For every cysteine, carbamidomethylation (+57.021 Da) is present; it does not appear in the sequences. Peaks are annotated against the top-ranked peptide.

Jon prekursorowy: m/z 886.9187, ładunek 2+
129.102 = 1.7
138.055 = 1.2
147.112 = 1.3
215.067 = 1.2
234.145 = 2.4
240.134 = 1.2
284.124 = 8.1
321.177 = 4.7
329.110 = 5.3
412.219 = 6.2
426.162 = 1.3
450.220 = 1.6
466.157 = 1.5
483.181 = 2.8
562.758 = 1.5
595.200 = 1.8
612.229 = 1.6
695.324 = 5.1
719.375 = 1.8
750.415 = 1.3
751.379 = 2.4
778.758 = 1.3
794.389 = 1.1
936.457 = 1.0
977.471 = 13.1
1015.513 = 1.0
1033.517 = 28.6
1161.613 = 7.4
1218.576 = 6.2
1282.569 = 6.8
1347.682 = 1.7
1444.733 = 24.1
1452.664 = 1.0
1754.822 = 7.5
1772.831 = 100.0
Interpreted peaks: y1+ at 147.11, y2+ at 234.15, y3+ at 321.18, y4+ at 450.22, y7+ at 695.32, y8+ at 794.39, y10+ at 936.46, y11+ at 1033.52, y12+ at 1161.61, y14+ at 1347.68, y15+ at 1444.73, b2+ at 215.07, b3+ at 329.11, b4+ at 426.16, b5+ at 483.18, b6+ at 612.23, b15+ at 1452.66, y1-H2O+ at 129.10, y11-H2O+ at 1015.51, b5-NH3+ at 466.16, b6-NH3+ at 595.20, parent+ at 1772.83, int(PAA) at 240.13, int(PGE) at 284.12, int(PGEK) at 412.22
Sequences that fit: {"[Formyl]-GENPGEKPAAVSSAESSK": "85%"}
Modified residues: formylation on the N-terminus; Calculated monoisotopic mass: 1771.8224 Da; Protein match: Subtilase family protein (SAMN05444388_101751, A0A1M5H8U8); Location: 507-524; Order not shown by the fragments: G1-E2, S12-A14

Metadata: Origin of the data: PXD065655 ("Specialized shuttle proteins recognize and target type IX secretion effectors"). Species: Flavobacterium johnsoniae. The sample: strain: CJ1827 (streptomycin-resistant derivative of ATCC 17061); material: cell lysate; medium: Casitone Yeast Extract (CYE); extract: anti-GFP co-immunoprecipitation after DSSO cross-linking. The protein sample was treated with trypsin for digestion. The instrument was Q Exactive Plus. Note that fragments of known charge are reported as if singly charged.